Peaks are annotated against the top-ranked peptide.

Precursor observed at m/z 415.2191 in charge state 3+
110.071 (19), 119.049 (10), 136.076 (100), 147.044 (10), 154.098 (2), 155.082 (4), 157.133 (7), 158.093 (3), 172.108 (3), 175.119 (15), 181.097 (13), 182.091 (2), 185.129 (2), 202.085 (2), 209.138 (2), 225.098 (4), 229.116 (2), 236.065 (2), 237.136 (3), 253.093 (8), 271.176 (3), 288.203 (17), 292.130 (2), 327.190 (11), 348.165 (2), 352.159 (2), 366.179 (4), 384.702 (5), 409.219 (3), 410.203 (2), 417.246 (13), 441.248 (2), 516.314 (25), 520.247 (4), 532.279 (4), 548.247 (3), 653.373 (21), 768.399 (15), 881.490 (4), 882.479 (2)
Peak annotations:
m/z 175.119: y1
m/z 288.203: y2
m/z 417.246: y3
m/z 516.314: y4
m/z 653.373: y5
m/z 327.190: y5^2
m/z 768.399: y6
m/z 384.702: y6^2
m/z 881.490: y7
m/z 441.248: y7^2
m/z 292.130: b2
m/z 158.093: y1-17
m/z 271.176: y2-17
m/z 532.279: y9-17^2
m/z 409.219: prec-18^3
m/z 157.133: AL-28 internal
m/z 185.129: AL internal
m/z 209.138: HV-28 internal
m/z 225.098: DH-28 internal
m/z 229.116: LD internal
m/z 237.136: HV internal
m/z 253.093: DH internal
m/z 352.159: DHV internal
m/z 366.179: LDH internal
m/z 110.071: immonium H
m/z 136.076: immonium Y
Ranked matches:
1) YQALDHVELR: 99%
Monoisotopic mass: 1242.6357 Da | Mass error: -0.2 ppm | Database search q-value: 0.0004 | Order not shown by the fragments: Y1-Q2

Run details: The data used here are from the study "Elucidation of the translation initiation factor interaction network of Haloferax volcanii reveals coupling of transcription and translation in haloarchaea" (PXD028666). Source organism: Haloferax volcanii. The sample: material: cytoplasmic extract, nickel affinity eluate; extract: His6-tag co-affinity isolation, tryptic digest. Digestion of the proteins employed trypsin. MS/MS on LTQ Orbitrap Velos, fragmentation by HCD.